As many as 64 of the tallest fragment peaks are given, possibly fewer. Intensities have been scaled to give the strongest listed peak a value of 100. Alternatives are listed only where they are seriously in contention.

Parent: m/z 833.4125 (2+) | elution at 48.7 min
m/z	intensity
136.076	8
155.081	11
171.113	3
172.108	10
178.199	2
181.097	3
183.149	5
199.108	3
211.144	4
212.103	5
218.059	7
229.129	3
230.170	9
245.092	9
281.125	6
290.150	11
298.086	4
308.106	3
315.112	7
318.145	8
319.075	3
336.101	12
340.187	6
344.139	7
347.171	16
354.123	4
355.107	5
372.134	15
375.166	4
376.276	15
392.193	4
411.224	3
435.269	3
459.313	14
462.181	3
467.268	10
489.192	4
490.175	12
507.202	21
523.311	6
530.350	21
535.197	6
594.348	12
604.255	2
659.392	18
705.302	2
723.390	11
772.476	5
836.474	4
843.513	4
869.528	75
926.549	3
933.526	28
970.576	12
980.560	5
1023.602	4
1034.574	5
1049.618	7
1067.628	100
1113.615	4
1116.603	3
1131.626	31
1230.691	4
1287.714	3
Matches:
1) C[Carbamidomethyl]GPGYPTPLEAM[Oxidation]K[TMT6plex] 99%
Elemental formula: C70[13C]4H117N16[15N]O22S2; Monoisotopic mass: 1664.8105 Da; Bonds covered: 11 of 12; Protein match: Selenium-binding protein 2 (Selenbp2, Q63836); Residues whose order the peaks leave open: C1-G2
Matched peaks: 376.276 (y_1), 523.311 (y_2), 594.348 (y_3), 723.390 (y_4), 836.474 (y_5), 933.526 (y_6), 467.268 (y_6 2+), 1034.574 (y_7), 1131.626 (y_8), 218.059 (b_2), 315.112 (b_3), 372.134 (b_4), 535.197 (b_5), 459.313 (y_2-CH4SO), 530.350 (y_3-CH4SO), 659.392 (y_4-CH4SO), 772.476 (y_5-CH4SO), 869.528 (y_6-CH4SO), 435.269 (y_6-CH4SO 2+), 970.576 (y_7-CH4SO), 1067.628 (y_8-CH4SO), 1113.615 (y_8-H2O), 1230.691 (y_9-CH4SO), 1287.714 (y_10-CH4SO), 354.123 (b_4-H2O), 344.139 (a_4), 507.202 (a_5), 212.103 (internal GPG), 318.145 (internal PGY), 340.187 (internal PLE), 375.166 (internal GPGY), 411.224 (internal PLEA), 136.076 (immonium Y), 230.170 (whole tag)

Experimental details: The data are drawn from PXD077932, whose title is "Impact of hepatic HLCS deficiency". This sample is of Mus musculus origin. Experimental condition: run type: fraction series; material: liver; genotype: Hlcs floxed; time: 24 h fasted; tmt mix: eGFP-injected control and iCre-injected Hlcs liver knockout; fraction: 21. Enzyme used for proteolysis: trypsin. How were the spectra acquired? On Orbitrap Fusion Lumos, using HCD.